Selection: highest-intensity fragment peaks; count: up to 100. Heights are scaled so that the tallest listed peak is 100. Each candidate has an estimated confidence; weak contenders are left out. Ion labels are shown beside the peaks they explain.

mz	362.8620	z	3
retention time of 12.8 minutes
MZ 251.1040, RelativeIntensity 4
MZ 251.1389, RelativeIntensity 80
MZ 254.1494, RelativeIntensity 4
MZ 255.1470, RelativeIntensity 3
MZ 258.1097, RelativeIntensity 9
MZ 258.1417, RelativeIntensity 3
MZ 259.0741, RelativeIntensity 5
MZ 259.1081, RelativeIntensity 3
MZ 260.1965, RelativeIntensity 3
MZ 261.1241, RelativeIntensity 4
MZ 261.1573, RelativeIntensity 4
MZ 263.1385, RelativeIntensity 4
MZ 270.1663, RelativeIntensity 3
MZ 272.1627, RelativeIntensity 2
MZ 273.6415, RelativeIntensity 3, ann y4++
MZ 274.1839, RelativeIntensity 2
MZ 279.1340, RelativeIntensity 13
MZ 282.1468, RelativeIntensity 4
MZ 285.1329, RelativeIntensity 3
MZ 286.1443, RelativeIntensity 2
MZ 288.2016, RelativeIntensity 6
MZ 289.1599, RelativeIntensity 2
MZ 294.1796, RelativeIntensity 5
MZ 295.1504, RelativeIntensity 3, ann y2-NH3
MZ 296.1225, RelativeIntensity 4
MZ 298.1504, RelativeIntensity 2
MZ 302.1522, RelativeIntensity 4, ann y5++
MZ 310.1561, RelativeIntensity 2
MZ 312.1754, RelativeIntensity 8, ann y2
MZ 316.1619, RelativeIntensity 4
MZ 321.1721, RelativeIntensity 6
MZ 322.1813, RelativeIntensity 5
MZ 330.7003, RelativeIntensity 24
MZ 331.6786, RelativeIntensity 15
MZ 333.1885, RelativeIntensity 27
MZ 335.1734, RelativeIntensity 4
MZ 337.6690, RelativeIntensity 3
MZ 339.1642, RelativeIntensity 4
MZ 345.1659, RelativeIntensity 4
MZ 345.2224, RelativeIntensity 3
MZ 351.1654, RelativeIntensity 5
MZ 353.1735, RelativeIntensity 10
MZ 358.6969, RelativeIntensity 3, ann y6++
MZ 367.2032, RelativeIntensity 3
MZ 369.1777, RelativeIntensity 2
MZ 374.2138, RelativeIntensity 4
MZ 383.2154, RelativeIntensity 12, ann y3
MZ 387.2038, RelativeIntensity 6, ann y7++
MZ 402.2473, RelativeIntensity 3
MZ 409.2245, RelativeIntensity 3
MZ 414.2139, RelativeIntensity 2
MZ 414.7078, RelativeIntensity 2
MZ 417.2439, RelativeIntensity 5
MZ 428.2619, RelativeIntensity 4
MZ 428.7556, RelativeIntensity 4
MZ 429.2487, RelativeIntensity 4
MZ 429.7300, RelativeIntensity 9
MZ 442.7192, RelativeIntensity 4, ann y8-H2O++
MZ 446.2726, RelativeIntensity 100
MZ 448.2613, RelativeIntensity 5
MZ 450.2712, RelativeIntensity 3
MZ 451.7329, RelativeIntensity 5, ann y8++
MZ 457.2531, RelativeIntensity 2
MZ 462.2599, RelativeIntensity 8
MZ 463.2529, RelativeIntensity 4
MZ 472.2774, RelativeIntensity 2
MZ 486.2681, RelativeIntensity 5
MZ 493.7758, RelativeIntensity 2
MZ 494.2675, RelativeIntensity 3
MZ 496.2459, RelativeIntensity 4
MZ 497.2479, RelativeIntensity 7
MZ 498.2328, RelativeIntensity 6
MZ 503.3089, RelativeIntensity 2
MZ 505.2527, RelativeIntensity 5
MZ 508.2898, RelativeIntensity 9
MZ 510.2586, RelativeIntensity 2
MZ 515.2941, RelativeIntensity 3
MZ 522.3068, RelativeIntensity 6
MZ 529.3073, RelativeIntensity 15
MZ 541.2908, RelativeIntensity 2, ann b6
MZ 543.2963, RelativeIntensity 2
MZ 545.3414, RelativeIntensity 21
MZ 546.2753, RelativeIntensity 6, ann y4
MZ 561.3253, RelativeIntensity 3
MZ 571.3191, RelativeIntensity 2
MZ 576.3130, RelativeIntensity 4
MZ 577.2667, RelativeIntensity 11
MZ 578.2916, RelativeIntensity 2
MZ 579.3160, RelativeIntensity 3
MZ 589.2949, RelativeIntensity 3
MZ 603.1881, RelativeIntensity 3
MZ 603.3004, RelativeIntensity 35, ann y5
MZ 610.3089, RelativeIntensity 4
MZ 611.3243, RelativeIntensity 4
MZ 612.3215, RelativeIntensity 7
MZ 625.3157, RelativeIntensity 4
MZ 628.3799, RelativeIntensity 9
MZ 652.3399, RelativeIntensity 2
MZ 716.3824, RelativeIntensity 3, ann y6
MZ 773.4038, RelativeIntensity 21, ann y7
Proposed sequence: IAEGLGYAHR (confidence 0.99)
Calculated mass: 1085.5618 Da
Mass error: +2.2 ppm
Intensity explained: 16%
Bonds covered: 7 of 9
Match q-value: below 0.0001
Stretches of unproven order: I1-A2, H9-R10

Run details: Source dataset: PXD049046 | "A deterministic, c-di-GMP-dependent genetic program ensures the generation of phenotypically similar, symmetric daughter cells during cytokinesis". organism=Myxococcus xanthus. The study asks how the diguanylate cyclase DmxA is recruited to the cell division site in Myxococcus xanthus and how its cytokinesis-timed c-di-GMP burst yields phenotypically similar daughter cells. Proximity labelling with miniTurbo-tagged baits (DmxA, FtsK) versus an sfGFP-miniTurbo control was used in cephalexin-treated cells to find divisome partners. The sample: material: cells; treatment: biotin 100 µM and cephalexin 35 µg/ml; time: 4 h; medium: 1% CTT liquid medium; extract: streptavidin enrichment of biotinylated proteins, on-bead tryptic digest. Digestion: trypsin. Run on Orbitrap Exploris 480, fragmented with HCD.